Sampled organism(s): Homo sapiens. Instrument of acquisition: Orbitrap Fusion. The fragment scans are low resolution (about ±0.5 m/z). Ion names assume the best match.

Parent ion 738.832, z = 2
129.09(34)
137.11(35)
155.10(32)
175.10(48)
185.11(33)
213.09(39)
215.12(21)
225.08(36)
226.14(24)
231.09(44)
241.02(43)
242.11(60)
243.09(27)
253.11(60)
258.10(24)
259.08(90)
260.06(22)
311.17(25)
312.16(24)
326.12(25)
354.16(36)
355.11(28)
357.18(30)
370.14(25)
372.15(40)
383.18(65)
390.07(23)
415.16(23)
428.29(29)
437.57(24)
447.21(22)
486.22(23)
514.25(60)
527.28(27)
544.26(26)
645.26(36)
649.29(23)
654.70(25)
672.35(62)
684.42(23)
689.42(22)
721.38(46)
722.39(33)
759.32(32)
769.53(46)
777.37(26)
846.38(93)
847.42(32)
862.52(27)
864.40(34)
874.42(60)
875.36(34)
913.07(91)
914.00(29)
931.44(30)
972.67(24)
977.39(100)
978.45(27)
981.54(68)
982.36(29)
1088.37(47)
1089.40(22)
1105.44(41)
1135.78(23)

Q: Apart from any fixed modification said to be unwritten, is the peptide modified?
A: Yes. Modification entry: a heavy SILAC label on K13.

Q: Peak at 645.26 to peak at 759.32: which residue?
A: The gap equals 114.06 and corresponds to asparagine (N), which has a residue mass of 114.04.

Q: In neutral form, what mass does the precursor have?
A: The value is 1475.649 Da, the product of (m/z − 1.00728) and 2.

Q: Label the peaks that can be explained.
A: 155.10 (y1); 370.14 (y3); 514.25 (y5); 645.26 (y6); 759.32 (y7); 846.38 (y8); 977.39 (y9); 1105.44 (y10); 259.08 (b2); 372.15 (b3); 137.11 (y1-18); 544.26 (y10-18(2+)); 241.02 (b2-18); 354.16 (b3-18); 231.09 (a2); 847.42 (y8 iso1); 978.45 (y9 iso1)

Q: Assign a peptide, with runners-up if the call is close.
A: EEIQMSNMGSNTK[Label:13C(6)15N(2)] - near certain, 99%

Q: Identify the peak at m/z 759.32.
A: The signal at m/z 759.32 is annotated y7: the last 7 residues (NMGSNTK), charge 1+.

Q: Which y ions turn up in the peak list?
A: y1, y3, y5, y6, y7, y8, y9 and y10.